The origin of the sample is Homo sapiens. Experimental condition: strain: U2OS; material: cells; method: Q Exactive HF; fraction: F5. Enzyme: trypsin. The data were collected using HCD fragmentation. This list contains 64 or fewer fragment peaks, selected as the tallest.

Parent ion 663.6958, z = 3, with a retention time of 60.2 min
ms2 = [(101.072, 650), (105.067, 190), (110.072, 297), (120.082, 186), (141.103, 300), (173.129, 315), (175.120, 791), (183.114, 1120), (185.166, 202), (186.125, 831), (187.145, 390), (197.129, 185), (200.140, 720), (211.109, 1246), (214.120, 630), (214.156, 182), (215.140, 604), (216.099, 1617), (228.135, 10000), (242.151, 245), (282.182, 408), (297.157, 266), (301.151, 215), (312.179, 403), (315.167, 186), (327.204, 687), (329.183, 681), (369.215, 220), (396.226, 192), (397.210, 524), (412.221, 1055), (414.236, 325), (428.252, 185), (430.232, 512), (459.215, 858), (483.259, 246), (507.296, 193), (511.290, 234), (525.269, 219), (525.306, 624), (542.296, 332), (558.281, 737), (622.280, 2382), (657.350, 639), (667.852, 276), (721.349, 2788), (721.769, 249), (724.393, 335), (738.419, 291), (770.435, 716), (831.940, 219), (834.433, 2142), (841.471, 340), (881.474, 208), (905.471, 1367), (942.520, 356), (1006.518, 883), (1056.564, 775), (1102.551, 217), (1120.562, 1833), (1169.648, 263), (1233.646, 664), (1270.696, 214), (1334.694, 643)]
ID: LNVSQLTINTAIVYM(ox)HR (prob. 99%)
Mods: oxidation on M15; Chemical formula: C87H145N25O26S; Precursor error: +7.2 ppm; Explained intensity: 88%
Annotated peaks: 175.12 is y1, 312.18 is y2, 459.22 is y3, 622.28 is y4, 721.35 is y5, 834.43 is y6, 905.47 is y7, 1006.52 is y8, 1120.56 is y9, 1233.65 is y10, 1334.69 is y11, 667.85 is y11++, 724.39 is y12++, 831.94 is y14++, 881.47 is y15++, 228.14 is b2, 327.20 is b3, 414.24 is b4, 542.30 is b5, 558.28 is y4-CH4SO, 657.35 is y5-CH4SO, 770.44 is y6-CH4SO, 841.47 is y7-CH4SO, 942.52 is y8-CH4SO, 1056.56 is y9-CH4SO, 1102.55 is y9-H2O, 1169.65 is y10-CH4SO, 1270.70 is y11-CH4SO, 211.11 is b2-NH3, 396.23 is b4-H2O, 397.21 is b4-NH3, 525.27 is b5-NH3, 738.42 is b7-H2O, 200.14 is a2, 186.13 is int. NV-CO, 187.15 is int. LT-CO, 197.13 is int. LT-H2O, 214.12 is int. NV, 214.16 is int. QL-CO, 215.14 is int. LT, 216.10 is int. SQ, 242.15 is int. QL, 297.16 is int. VSQ-H2O, 301.15 is int. NVS, 315.17 is int. VSQ, 329.18 is int. SQL, 428.25 is int. VSQL, 430.23 is int. SQLT, 101.07 is imm Q, 110.07 is imm H